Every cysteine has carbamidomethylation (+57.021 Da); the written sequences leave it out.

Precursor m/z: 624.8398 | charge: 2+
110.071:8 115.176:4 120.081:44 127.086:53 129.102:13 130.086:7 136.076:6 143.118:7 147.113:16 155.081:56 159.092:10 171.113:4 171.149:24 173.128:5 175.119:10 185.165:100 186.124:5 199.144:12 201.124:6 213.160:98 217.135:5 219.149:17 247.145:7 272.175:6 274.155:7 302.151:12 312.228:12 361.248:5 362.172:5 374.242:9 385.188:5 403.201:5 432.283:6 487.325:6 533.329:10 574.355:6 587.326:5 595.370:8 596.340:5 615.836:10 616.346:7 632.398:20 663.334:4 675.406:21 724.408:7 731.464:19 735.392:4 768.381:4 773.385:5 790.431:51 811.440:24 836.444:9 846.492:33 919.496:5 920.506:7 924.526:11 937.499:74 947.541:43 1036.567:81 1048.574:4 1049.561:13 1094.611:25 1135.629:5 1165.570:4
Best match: GPFTDVVTATLK
Reliability: 90%
Other possibilities: none close
Calculated mass: 1247.6762 Da; Precursor mass error: -8.9 ppm; Matched intensity: 36%; Bonds covered: 10 of 11; Measured neutral mass: 1247.665 Da; Residues the ladder does not order: T10-L11
Marked peaks:
110.071 8 ?
115.176 4 ?
120.081 44 Imm-F
127.086 53 a2+
129.102 13 y1-H2O+
130.086 7 y1-NH3+
136.076 6 ?
143.118 7 ?
147.113 16 y1+
155.081 56 b2+
159.092 10 ?
171.113 4 ?
171.149 24 ?
173.128 5 ?
175.119 10 ?
185.165 100 ?
186.124 5 ?
199.144 12 ?
201.124 6 ?
213.160 98 ?
217.135 5 ?
219.149 17 ?
247.145 7 ?
272.175 6 ?
274.155 7 a3+
302.151 12 b3+
312.228 12 ?
361.248 5 y3+
362.172 5 ?
374.242 9 ?
385.188 5 b4-H2O+
403.201 5 b4+
432.283 6 y4+
487.325 6 ?
533.329 10 y5+
574.355 6 ?
587.326 5 y11-H2O++
595.370 8 ?
596.340 5 y11++
615.836 10 p-H2O++
616.346 7 ?
632.398 20 y6+
663.334 4 ?
675.406 21 ?
724.408 7 ?
731.464 19 y7+
735.392 4 ?
768.381 4 ?
773.385 5 ?
790.431 51 ?
811.440 24 ?
836.444 9 ?
846.492 33 y8+
919.496 5 ?
920.506 7 ?
924.526 11 ?
937.499 74 ?
947.541 43 y9+
1036.567 81 ?
1048.574 4 ?
1049.561 13 ?
1094.611 25 y10+
1135.629 5 ?
1165.570 4 ?
Probably mixed in: LVVFDTSLQVK [z=2] - b2+ 213.160, b3+ 312.228, y3+ 374.242, y4+ 487.325, y5+ 574.355, y6+ 675.406, y7+ 790.431, y8+ 937.499, y9+ 1036.567, y10+ 1135.629

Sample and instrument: The sample was taken from Scophthalmus maximus. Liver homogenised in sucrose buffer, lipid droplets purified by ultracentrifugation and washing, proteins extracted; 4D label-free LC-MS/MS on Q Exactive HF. Recorded for this sample: material: liver lipid droplets; time: 48 hours post-injection; treatment: PBS injection (control). Digestion enzyme: trypsin. The measurements used Q Exactive HF as the mass spectrometer and HCD for fragmentation.